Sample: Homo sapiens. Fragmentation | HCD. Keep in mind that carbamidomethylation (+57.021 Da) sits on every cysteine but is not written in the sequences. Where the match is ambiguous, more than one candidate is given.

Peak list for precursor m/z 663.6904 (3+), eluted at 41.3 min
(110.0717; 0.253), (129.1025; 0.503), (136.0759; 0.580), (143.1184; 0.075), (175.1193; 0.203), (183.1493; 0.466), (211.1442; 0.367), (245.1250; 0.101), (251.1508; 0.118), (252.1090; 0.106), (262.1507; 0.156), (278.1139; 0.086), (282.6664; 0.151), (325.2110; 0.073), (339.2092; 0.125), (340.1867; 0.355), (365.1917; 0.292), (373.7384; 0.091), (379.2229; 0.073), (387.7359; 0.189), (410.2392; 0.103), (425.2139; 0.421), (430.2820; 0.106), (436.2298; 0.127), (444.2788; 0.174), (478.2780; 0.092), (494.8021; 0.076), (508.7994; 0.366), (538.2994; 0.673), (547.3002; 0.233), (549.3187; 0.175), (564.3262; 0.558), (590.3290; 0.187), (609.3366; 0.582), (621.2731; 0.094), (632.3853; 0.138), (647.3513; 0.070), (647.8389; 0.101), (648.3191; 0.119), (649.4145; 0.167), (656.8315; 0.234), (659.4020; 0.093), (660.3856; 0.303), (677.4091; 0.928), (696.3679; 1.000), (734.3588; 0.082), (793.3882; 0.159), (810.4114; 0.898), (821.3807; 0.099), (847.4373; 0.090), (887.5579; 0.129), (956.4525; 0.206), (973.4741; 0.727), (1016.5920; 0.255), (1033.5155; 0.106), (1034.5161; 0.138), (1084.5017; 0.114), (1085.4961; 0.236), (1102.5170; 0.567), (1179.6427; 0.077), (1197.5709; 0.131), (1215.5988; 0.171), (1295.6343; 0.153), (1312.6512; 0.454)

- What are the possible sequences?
  KALNHLPLEYNSALYSR
Assignment confidence: firm, 99%

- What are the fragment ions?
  {"110.0717": "imm(H)", "136.0759": "imm(Y)", "175.1193": "y1+", "183.1493": "int(LP-CO)", "211.1442": "int(LP)", "245.1250": "y2-NH3+", "251.1508": "int(HL)", "252.1090": "int(NH)", "262.1507": "y2+", "278.1139": "int(YN)", "282.6664": "b5++", "339.2092": "b6++", "340.1867": "int(PLE)", "365.1917": "int(LNH)", "379.2229": "b7-NH3++", "387.7359": "b7++", "410.2392": "b4-NH3+", "425.2139": "y3+", "436.2298": "int(ALNH)", "444.2788": "b8++", "478.2780": "int(LNHL)", "508.7994": "b9++", "538.2994": "y4+", "547.3002": "b5-NH3+", "564.3262": "b5+", "590.3290": "b10++", "609.3366": "y5+", "647.3513": "b11++", "648.3191": "y11-NH3++", "649.4145": "a6+", "656.8315": "y11++", "659.4020": "b6-H2O+", "660.3856": "b6-NH3+", "677.4091": "b6+", "696.3679": "y6+", "793.3882": "y7-NH3+", "810.4114": "y7+", "956.4525": "y8-NH3+", "973.4741": "y8+", "1016.5920": "b9+", "1084.5017": "y9-H2O+", "1085.4961": "y9-NH3+", "1102.5170": "y9+", "1179.6427": "b10+", "1215.5988": "y10+", "1295.6343": "y11-NH3+", "1312.6512": "y11+"}